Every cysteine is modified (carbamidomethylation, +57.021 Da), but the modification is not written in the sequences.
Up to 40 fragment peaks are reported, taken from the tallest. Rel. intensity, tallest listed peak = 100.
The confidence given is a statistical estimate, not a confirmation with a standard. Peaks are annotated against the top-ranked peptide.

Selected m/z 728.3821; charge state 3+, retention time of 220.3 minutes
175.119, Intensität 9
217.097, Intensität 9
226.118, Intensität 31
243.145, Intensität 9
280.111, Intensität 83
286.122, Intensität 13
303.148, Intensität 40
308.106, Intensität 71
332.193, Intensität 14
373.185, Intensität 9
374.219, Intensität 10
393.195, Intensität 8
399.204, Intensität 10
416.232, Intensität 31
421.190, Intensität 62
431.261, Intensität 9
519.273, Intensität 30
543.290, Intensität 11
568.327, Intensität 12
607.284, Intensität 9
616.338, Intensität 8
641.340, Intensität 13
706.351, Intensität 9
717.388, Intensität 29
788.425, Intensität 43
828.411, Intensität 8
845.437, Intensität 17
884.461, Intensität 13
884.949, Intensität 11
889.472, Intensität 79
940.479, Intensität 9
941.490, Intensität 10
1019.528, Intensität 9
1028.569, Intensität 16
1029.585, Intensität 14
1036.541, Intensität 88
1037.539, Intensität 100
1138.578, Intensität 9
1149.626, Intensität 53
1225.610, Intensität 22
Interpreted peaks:
m/z 286.122: b2-NH3
m/z 303.148: b2
m/z 332.193: y3
m/z 373.185: int PQF
m/z 399.204: b3-NH3
m/z 416.232: b3
m/z 431.261: y4
m/z 519.273: y10++
m/z 543.290: int PQFGI
m/z 568.327: y5
m/z 607.284: int PGSDLH
m/z 641.340: b5
m/z 788.425: b6
m/z 828.411: b7-NH3
m/z 845.437: b7
m/z 884.461: y17++
m/z 940.479: y9
m/z 941.490: b8-NH3
m/z 1019.528: y10-H2O
m/z 1037.539: y10
m/z 1138.578: y11
m/z 1225.610: y12
Candidate peptides:
  [+43.0058]-MKLPQFGISTPGSDLHVNAK [99%]
Elemental formula: C96H155N27O29S
Error: +1.8 ppm
Intensity explained: 42%
Cleavages seen: 12 of 19
Protein's organism: Homo sapiens
Neutral mass: 2182.124 Da

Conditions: Biological source: Homo sapiens. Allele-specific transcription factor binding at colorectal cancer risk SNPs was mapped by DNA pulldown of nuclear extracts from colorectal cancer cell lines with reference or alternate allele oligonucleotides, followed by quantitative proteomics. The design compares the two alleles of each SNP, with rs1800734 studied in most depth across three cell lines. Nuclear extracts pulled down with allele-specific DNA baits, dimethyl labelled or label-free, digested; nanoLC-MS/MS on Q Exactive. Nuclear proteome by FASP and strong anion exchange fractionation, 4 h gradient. The sample: strain: LoVo. The proteins underwent trypsin digestion. Fragmented by HCD.